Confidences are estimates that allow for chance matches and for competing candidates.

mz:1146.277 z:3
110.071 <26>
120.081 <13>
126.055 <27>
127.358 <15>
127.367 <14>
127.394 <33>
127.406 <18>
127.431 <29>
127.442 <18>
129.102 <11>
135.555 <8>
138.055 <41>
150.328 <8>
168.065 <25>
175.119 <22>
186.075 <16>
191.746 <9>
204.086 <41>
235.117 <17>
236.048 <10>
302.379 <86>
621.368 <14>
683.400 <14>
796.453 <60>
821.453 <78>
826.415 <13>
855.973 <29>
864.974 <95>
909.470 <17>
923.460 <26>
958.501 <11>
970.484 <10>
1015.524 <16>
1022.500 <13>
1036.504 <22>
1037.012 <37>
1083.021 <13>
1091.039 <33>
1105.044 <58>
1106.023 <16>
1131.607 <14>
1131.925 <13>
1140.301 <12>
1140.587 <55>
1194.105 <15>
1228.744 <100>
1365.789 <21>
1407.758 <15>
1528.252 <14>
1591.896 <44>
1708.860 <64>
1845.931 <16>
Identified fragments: y(1) 175.119, y(5) 621.368, y(11) 1228.744, y(12) 1365.789, y(12)^2 683.400, y(14) 1591.896, y(14)^2 796.453, y(15)^2 864.974, y(17)^2 1015.524, b(12) 1407.758, b(14) 1708.860, b(15) 1845.931, b(15)^2 923.460, b(17)^2 1036.504, b(18)^2 1105.044, y(15)-18^2 855.973, b(2)-17^2 120.081, p-17^3 1140.587, int HP 235.117, Imm-H 110.071, b(17)^2 13C 1037.012
Ranked matches:
* VRQPNLETINLEWDHPEHPNGILIGYILR (0.90)
Chemical formula: C156H242N44O44 | Explained intensity: 53% | Protein: Neurofascin (Nfasc, Q810U3) | Location: 833-861 | Precursor neutral mass: 3435.809 Da | Order taken from the database: V1-E12, W13-D14, P16-E17, P19-I24, G25-L28

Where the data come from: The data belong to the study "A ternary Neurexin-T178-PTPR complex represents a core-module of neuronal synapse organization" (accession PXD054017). The study covers Mus musculus and Rattus norvegicus. Sample conditions: material: brain membrane fraction; treatment: none (input membranes); method: Q Exactive HF-X, HCD top25. The digestion used trypsin. The data were collected using HCD fragmentation.